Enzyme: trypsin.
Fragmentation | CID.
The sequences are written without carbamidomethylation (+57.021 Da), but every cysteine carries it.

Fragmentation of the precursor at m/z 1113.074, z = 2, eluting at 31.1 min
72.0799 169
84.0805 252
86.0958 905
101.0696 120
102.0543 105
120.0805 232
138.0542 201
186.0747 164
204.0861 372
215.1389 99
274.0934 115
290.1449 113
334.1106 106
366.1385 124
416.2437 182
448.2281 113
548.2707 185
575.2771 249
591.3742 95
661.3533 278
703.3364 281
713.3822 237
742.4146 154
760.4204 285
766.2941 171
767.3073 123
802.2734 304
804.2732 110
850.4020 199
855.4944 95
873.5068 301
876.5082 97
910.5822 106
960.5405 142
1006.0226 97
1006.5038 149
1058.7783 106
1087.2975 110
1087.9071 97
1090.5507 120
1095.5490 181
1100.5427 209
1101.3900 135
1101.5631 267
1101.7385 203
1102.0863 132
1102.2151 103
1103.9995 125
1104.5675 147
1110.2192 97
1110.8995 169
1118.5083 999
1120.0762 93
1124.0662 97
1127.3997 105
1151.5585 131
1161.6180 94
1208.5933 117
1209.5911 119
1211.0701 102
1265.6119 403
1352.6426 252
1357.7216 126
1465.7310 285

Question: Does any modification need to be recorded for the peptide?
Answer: No, there is none to report.

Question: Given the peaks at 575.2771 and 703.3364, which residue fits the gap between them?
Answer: Observed 128.0593, residue mass 128.0586, matched to glutamine (Q).

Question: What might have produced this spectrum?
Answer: TLFGEIVLSGGSTLFQGLDDR
Match probability: 99%

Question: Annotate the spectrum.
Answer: {"86.10": "imm. L/I", "1265.61": "y12", "873.51": "b8", "760.42": "b7", "1465.73": "y14", "703.34": "y6", "661.35": "b6", "1352.64": "y13", "575.28": "y5", "120.08": "imm. F", "850.40": "y7", "548.27": "b5", "72.08": "imm. V", "742.41": "b7-H2O", "1104.57": "prec-NH3^2", "960.54": "b9", "1151.56": "y10", "1357.72": "b14-H2O", "101.07": "imm. Q", "1209.59": "y11 M+1", "1208.59": "y11", "290.14": "y2", "102.05": "imm. E", "215.14": "b2", "1006.02": "y19^2", "855.49": "b8-H2O", "1161.62": "b12"}